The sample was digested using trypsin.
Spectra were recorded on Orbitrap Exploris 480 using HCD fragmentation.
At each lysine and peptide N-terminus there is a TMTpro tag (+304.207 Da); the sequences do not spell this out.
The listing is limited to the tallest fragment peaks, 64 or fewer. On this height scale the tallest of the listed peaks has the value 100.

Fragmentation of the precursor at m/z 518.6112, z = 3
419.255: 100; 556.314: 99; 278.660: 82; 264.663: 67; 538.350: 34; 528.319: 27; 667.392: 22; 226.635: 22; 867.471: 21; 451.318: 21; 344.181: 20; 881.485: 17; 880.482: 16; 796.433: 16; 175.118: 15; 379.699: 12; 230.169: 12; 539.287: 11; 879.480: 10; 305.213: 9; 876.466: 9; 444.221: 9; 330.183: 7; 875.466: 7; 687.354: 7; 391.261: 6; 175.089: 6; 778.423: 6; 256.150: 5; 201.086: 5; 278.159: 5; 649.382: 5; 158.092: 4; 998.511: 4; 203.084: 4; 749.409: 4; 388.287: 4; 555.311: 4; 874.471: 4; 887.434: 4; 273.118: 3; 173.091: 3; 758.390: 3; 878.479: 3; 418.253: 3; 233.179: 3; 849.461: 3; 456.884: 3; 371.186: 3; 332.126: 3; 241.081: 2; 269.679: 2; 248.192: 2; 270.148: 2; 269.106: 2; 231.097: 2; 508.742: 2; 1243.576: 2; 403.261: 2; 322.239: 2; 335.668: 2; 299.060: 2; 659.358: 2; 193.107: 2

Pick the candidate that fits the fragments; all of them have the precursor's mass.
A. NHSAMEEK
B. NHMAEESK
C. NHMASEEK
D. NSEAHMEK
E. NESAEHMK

The answer is NHMAEESK, option B. For the b and y ions, the match counts are 5 for A, 17 for B, 11 for C, 2 for D and 2 for E.

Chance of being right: 99%
Ions assigned:
173.091,AE-CO internal
175.089,MA-CO internal
201.086,AE internal
203.084,MA internal
269.106,HM internal
269.679,y(2)++
270.148,b(2)-NH3++
278.660,b(2)++
305.213,intact tag
332.126,MAE internal
335.668,b(3)-NH3++
344.181,b(3)++
371.186,b(4)-NH3++
379.699,b(4)++
391.261,a(1)
419.255,b(1)
444.221,b(5)++
451.318,y(1)
508.742,b(6)++
528.319,a(2)
538.350,y(2)
539.287,b(2)-NH3
556.314,b(2)
649.382,y(3)-H2O
659.358,a(3)
667.392,y(3)
687.354,b(3)
758.390,b(4)
778.423,y(4)-H2O
796.433,y(4)
849.461,y(5)-H2O
867.471,y(5)
887.434,b(5)
998.511,y(6)